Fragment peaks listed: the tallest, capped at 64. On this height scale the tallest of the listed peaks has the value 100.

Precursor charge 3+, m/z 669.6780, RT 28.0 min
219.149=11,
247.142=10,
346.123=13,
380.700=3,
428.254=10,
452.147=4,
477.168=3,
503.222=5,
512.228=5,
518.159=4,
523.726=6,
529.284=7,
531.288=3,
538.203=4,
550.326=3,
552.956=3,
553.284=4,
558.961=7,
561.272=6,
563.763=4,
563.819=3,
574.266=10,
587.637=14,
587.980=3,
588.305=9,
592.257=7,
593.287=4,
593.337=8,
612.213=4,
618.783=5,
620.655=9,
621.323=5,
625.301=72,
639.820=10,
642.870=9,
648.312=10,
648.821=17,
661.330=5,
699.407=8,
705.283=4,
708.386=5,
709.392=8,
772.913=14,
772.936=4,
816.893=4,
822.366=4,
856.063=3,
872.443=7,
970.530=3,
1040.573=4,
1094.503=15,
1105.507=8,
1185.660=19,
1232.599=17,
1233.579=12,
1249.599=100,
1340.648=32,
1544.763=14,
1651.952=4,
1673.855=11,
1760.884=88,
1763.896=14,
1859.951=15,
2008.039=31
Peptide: FVSEEMVKSDRPELAAAK [99%]
Modifications: none
Monoisotopic mass: 2006.0143 Da
Backbone bonds with an ion: 11 of 17
Protein's organism: Caulobacter vibrioides
Stretches of unproven order: P12-K18
Matched peaks:
219.149=11 [a2],
247.142=10 [b2],
346.123=13 [internal SEE],
380.700=3 [?],
428.254=10 [y8^2],
452.147=4 [?],
477.168=3 [internal SEEM],
503.222=5 [?],
512.228=5 [?],
518.159=4 [?],
523.726=6 [?],
529.284=7 [y10^2],
531.288=3 [?],
538.203=4 [?],
550.326=3 [?],
552.956=3 [?],
553.284=4 [?],
558.961=7 [?],
561.272=6 [?],
563.763=4 [?],
563.819=3 [?],
574.266=10 [?],
587.637=14 [y16^3],
587.980=3 [?],
588.305=9 [?],
592.257=7 [b5],
593.287=4 [?],
593.337=8 [y11^2],
612.213=4 [?],
618.783=5 [?],
620.655=9 [y17^3],
621.323=5 [?],
625.301=72 [?],
639.820=10 [?],
642.870=9 [y12^2],
648.312=10 [?],
648.821=17 [?],
661.330=5 [?],
699.407=8 [y7],
705.283=4 [b6-18],
708.386=5 [y13^2],
709.392=8 [?],
772.913=14 [y14^2],
772.936=4 [?],
816.893=4 [?],
822.366=4 [b7],
856.063=3 [?],
872.443=7 [y16-17^2],
970.530=3 [y9],
1040.573=4 [?],
1094.503=15 [?],
1105.507=8 [?],
1185.660=19 [y11],
1232.599=17 [?],
1233.579=12 [?],
1249.599=100 [?],
1340.648=32 [?],
1544.763=14 [?],
1651.952=4 [?],
1673.855=11 [y15],
1760.884=88 [y16],
1763.896=14 [?],
1859.951=15 [y17],
2008.039=31 [?]

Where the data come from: This sample is of Caulobacter vibrioides NA1000 origin. Proteins were cut into peptides with trypsin. The peptides were measured on timsTOF Pro.